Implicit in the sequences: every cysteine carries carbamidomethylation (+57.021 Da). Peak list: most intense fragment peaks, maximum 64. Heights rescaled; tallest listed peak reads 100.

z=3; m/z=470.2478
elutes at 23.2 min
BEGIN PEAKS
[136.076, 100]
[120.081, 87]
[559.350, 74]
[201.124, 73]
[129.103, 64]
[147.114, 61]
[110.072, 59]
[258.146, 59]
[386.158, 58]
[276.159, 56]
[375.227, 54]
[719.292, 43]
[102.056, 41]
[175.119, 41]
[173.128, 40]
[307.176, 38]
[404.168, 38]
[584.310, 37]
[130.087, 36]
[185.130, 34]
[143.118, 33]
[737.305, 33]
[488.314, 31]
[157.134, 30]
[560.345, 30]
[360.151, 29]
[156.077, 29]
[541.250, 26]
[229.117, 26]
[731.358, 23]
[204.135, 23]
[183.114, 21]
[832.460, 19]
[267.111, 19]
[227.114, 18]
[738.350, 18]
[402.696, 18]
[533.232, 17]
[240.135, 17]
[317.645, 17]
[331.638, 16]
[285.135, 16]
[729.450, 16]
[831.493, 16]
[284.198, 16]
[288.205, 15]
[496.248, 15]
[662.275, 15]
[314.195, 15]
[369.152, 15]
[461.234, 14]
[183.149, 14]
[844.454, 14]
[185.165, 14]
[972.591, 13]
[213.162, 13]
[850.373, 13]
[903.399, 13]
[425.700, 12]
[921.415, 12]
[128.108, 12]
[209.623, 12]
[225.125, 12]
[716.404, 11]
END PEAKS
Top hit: EHHFEGIALVEK
Confidence in the match: very strong
PTMs: none | Molecular formula: C64H97N17O19 | Calculated mass: 1407.7147 Da | Mass error: +4.9 ppm | Matched intensity: 58% | Bond coverage: 9 of 11 | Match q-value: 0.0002 | Neutral mass: 1407.722 Da
Explained peaks:
BEGIN PEAKS
[136.076, 100] = ?
[120.081, 87] = imm(F)
[559.350, 74] = y5+
[201.124, 73] = ?
[129.103, 64] = y1-H2O+
[147.114, 61] = y1+
[110.072, 59] = imm(H)
[258.146, 59] = y2-H2O+
[386.158, 58] = b3-H2O+
[276.159, 56] = y2+
[375.227, 54] = y3+
[719.292, 43] = b6-H2O+
[102.056, 41] = a1+
[175.119, 41] = ?
[173.128, 40] = ?
[307.176, 38] = ?
[404.168, 38] = b3+
[584.310, 37] = ?
[130.087, 36] = y1-NH3+
[185.130, 34] = int IA
[143.118, 33] = ?
[737.305, 33] = b6+
[488.314, 31] = y4+
[157.134, 30] = int IA-CO
[560.345, 30] = ?
[360.151, 29] = b6-H2O++
[156.077, 29] = ?
[541.250, 26] = ?
[229.117, 26] = ?
[731.358, 23] = ?
[204.135, 23] = ?
[183.114, 21] = ?
[832.460, 19] = ?
[267.111, 19] = b2+
[227.114, 18] = ?
[738.350, 18] = ?
[402.696, 18] = ?
[533.232, 17] = b4-H2O+
[240.135, 17] = ?
[317.645, 17] = ?
[331.638, 16] = b5-H2O++
[285.135, 16] = int HF
[729.450, 16] = y7+
[831.493, 16] = ?
[284.198, 16] = int ALV
[288.205, 15] = ?
[496.248, 15] = ?
[662.275, 15] = b5-H2O+
[314.195, 15] = ?
[369.152, 15] = b6++
[461.234, 14] = ?
[183.149, 14] = ?
[844.454, 14] = ?
[185.165, 14] = int LV-CO
[972.591, 13] = ?
[213.162, 13] = int LV
[850.373, 13] = b7+
[903.399, 13] = b8-H2O+
[425.700, 12] = b7++
[921.415, 12] = b8+
[128.108, 12] = ?
[209.623, 12] = ?
[225.125, 12] = ?
[716.404, 11] = ?
END PEAKS

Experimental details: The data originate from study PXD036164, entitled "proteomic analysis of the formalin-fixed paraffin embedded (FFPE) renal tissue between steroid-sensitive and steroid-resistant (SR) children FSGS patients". Sampled organism(s): Homo sapiens. Recorded for this sample: material: kidney biopsy, formalin-fixed paraffin-embedded; clinical group: focal segmental glomerulosclerosis (children). Peptides were generated by digestion with trypsin. Note that the data were acquired on Q Exactive HF with HCD fragmentation.